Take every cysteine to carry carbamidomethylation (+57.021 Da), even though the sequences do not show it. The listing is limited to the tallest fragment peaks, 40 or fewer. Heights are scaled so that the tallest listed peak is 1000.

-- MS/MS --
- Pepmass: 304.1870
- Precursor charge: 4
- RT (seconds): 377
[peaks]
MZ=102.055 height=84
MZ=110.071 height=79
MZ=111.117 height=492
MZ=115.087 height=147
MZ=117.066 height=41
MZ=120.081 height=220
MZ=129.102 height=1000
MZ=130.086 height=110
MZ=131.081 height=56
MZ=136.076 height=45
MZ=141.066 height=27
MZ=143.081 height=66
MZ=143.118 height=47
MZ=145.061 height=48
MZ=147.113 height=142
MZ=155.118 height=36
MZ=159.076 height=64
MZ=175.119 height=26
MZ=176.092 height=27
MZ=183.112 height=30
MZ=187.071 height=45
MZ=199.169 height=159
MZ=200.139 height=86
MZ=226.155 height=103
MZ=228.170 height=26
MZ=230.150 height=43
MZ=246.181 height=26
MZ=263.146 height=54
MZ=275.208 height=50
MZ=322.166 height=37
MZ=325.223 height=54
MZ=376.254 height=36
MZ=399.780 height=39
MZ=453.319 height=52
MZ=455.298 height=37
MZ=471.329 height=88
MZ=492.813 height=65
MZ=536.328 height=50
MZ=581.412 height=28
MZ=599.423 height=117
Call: AASGEAKPKVKK
P(correct): 0.65
Alternative assignments: KAASGEAKPKVK (prob. 0.35)
Neutral mass: 1212.719 Da
Identified fragments (first sequence):
m/z 102.055: imm. E
m/z 115.087: a2
m/z 129.102: y1-H2O
m/z 130.086: y1-NH3
m/z 143.081: b2
m/z 147.113: y1
m/z 275.208: y2
m/z 325.223: internal PKV
m/z 399.780: y7(2+)
m/z 453.319: internal KPKV
m/z 455.298: y8-H2O(2+)
m/z 492.813: y9(2+)
m/z 536.328: y10(2+)
m/z 599.423: y5

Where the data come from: Source organism: Homo sapiens. Sample conditions: material: ejaculated spermatozoa. Enzyme: trypsin. These are HCD spectra.